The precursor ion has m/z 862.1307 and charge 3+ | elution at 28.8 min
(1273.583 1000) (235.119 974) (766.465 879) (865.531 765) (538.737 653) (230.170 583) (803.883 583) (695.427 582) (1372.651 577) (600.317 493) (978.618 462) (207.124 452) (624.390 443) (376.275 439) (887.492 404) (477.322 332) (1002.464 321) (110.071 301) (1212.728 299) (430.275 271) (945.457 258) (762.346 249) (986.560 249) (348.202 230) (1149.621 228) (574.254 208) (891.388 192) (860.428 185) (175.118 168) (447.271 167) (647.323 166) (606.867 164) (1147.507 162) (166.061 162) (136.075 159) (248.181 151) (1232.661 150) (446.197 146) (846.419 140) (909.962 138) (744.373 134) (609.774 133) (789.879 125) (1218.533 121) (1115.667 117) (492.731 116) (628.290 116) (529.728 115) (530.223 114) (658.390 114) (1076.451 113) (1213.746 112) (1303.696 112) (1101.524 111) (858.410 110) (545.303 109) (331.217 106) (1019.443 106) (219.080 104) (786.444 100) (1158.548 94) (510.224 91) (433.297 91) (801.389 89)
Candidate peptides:
- [TMT6plex]-TGPN[Deamidated]GSGGSGVGDVPHLVAAFTK[TMT6plex] (confidence 0.95)
PTMs: a TMT 6/10/11-plex tag on the N-terminus, deamidation on N4 and a TMT 6/10/11-plex tag on K23
Chemical formula: C108[13C]8H184N28[15N]2O36
Protein match: RNA binding motif protein 12B (RBM12B, Q5ZHZ9)
Position in protein: 104-126
Protein's organism: Gallus gallus
Observed mass: 2583.370 Da
Labelled peaks: 110.071 = H immonium; 207.124 = internal PH-CO; 230.170 = intact tag; 235.119 = internal PH; 331.217 = b1; 348.202 = internal PHL; 376.275 = y1; 447.271 = internal VPHL; 477.322 = y2; 600.317 = b4; 606.867 = y9++; 624.390 = y3; 695.427 = y4; 744.373 = b6; 766.465 = y5; 801.389 = b7; 803.883 = b16++; 858.410 = b8; 860.428 = b17++; 865.531 = y6; 909.962 = b18++; 978.618 = y7; 1002.464 = b10; 1101.524 = b11; 1115.667 = y8; 1158.548 = b12; 1212.728 = y9; 1273.583 = b13; 1372.651 = b14

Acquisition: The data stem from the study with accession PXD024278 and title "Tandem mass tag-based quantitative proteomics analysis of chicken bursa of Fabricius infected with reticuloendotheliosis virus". Origin (species): Gallus gallus. Conditions of this sample: strain: specific-pathogen-free chicken; material: bursa of Fabricius; fraction: 5. Proteolytic enzyme: trypsin. Instrument used: Q Exactive Plus. Fragmentation used: HCD.